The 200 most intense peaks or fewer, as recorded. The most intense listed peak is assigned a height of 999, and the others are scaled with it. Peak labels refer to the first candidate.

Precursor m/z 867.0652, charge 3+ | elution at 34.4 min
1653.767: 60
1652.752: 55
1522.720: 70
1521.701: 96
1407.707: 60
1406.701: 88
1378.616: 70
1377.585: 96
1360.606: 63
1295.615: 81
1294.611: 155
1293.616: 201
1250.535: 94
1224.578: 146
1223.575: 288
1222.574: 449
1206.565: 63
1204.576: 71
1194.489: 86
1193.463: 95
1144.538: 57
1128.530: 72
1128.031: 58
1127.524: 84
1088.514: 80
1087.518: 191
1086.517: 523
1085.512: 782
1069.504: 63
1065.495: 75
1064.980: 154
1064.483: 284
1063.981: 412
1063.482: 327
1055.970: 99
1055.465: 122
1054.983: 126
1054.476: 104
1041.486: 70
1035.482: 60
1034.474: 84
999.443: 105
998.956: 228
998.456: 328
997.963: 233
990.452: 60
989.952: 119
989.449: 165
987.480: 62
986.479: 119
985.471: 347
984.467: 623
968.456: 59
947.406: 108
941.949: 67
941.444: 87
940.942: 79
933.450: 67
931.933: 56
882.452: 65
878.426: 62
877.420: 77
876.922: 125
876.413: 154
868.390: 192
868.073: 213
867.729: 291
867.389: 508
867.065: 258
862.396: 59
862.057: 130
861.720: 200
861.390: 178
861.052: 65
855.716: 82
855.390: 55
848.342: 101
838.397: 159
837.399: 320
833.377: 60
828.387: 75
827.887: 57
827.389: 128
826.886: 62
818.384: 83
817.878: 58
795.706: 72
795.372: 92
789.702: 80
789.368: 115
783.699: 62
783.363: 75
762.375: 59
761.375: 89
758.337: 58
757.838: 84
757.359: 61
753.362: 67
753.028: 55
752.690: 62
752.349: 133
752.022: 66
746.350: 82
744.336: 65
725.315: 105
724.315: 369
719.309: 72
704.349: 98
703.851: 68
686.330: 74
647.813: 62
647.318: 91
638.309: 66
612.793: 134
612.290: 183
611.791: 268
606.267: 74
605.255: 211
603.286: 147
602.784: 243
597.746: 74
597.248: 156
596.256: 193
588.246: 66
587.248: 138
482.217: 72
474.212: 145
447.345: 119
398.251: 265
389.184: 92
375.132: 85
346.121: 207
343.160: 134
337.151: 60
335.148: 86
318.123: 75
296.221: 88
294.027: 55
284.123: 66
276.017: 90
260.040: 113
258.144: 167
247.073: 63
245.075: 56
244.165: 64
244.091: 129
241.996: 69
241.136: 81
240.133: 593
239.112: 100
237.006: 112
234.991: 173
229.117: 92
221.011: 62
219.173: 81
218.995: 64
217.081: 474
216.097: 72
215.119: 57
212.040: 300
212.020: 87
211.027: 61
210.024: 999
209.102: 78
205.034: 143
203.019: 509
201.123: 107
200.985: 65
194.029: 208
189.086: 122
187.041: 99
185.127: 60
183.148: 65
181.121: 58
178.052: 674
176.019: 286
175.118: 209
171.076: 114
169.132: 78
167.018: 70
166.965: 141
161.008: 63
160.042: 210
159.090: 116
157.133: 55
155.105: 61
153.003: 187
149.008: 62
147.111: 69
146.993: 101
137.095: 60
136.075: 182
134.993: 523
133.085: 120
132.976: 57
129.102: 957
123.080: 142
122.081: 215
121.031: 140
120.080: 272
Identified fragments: 175.118: y1 +R, 335.148: y2 +C(+57.02), 482.217: y3 +F, 596.256: y4 +N, 724.315: y5 +Q, 837.399: y6 +L, 984.467: y7 +F, 1085.512: y8 +T, 1222.574: y9 +H, 611.791: y9++, 1293.616: y10 +A, 647.318: y10++, 1406.701: y11 +L, 703.851: y11++, 1521.701: y12 +D, 761.375: y12++, 1652.752: y13 +M, 826.886: y13++, 876.413: y14++ +V, 940.942: y15++ +E, 997.963: y16++ +N, 1063.482: y17++ +M, 1127.524: y18++ +K, 752.022: y18+++, 833.377: y20+++ +DE, 217.081: b2 +TD, 346.121: b3 +E, 474.212: b4 +K, 605.255: b5 +M, 719.309: b6 +N, 848.342: b7 +E, 947.406: b8 +V, 1193.463: b10 +MD, 597.248: b10++, 1377.585: b12 +LA, 757.838: b13++ +H, 318.123: y2-NH3, 1204.576: y9-H2O, 602.784: y9-H2O++, 638.309: y10-H2O++, 752.349: y12-H2O++, 817.878: y13-H2O++, 818.384: y13-NH3++, 931.933: y15-H2O++, 989.449: y16-NH3++, 1054.476: y17-H2O++, 587.248: b5-H2O, 189.086: a2, 861.052: parent-H2O+++, 861.390: parent-NH3+++, 867.065: parent+++, 157.133: int LA-CO, 185.127: int LA, 201.123: int EV-CO, 209.102: int AH, 216.097: int NE-CO, 229.117: int EV, 239.112: int HT, 240.133: int EK-H2O, 244.091: int NE, 245.075: int DE, 247.073: int MD, 258.144: int EK, 343.160: int NEV, 375.132: int MNE, 389.184: int EKM, 120.080: Imm-F, 241.136: int EK-H2O M+1, 588.246: b5-H2O M+1, 597.746: b10++ M+1, 603.286: y9-H2O++ M+1, 612.290: y9++ M+1, 612.793: y9++ M+2, 704.349: y11++ M+1, 725.315: y5 M+1, 758.337: b13++ M+1, 838.397: y6 M+1, 861.720: parent-NH3+++ M+1, 862.057: parent-NH3+++ M+2, 862.396: parent-NH3+++ M+3, 876.922: y14++ M+1, 877.420: y14++ M+2, 941.444: y15++ M+1, 941.949: y15++ M+2, 985.471: y7 M+1, 986.479: y7 M+2, 987.480: y7 M+3, 989.952: y16-NH3++ M+1, 990.452: y16-NH3++ M+2, 998.456: y16++ M+1, 998.956: y16++ M+2, 1054.983: y17-H2O++ M+1, 1063.981: y17++ M+1, 1064.483: y17++ M+2, 1064.980: y17++ M+3, 1086.517: y8 M+1, 1087.518: y8 M+2, 1088.514: y8 M+3, 1128.031: y18++ M+1, 1128.530: y18++ M+2, 1223.575: y9 M+1, 1224.578: y9 M+2, 1294.611: y10 M+1, 1295.615: y10 M+2, 1407.707: y11 M+1, 1653.767: y13 M+1
Peptide candidates:
#1 TDEKMNEVMDLAHTFLQNFC(+57.02)R - 0.99
Modified residues: carbamidomethylation on C20 | Calculated mass: 2598.1665 Da | Precursor mass error: +2.8 ppm | Backbone bonds with an ion: 20 of 20 | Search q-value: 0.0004 | From protein: Inositol 1,4,5-trisphosphate-gated calcium channel ITPR2 (Itpr2, Q9Z329) | Protein's organism: Mus musculus | Order taken from the database: none

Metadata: Sample from Mus musculus. Experimental condition: material: testis lysate; treatment: immunoprecipitation with anti-SMG7. Peptides were generated by digestion with trypsin. MS/MS on LTQ Orbitrap Elite, fragmentation by HCD.